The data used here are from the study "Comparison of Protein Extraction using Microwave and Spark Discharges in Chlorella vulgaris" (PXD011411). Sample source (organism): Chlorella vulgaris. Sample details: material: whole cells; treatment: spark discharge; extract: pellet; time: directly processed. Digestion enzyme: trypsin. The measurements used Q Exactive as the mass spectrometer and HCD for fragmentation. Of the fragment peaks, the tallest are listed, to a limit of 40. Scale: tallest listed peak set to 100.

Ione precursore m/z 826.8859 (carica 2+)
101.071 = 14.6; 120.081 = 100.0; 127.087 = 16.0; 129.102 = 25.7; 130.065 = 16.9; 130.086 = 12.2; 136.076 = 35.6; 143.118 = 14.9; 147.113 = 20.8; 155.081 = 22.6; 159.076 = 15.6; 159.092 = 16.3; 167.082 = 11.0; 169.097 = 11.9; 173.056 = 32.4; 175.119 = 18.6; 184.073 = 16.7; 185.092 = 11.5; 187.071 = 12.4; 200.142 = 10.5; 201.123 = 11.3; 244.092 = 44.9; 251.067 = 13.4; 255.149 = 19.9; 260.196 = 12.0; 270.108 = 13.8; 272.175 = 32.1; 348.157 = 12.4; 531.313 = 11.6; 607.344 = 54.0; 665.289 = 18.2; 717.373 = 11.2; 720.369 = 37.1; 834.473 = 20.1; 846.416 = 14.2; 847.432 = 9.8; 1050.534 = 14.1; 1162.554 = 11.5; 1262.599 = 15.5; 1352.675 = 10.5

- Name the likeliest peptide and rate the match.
  DGAFTDSLEADAAELK, 0.99

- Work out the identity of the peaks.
  immonium F at 120.08, b(3) at 244.09, b(2) at 173.06, y(1)-H2O at 129.10, y(1) at 147.11, y(12) at 1262.60, y(8) at 846.42, y(1)-NH3 at 130.09, y(2) at 260.20, y(5) at 531.31, y(7) at 717.37

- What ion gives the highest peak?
  The peak at m/z 120.081 is immonium F: the immonium ion of phenylalanine.

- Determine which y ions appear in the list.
  y1, y2, y5, y7, y8 and y12.

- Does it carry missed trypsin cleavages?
  It has none.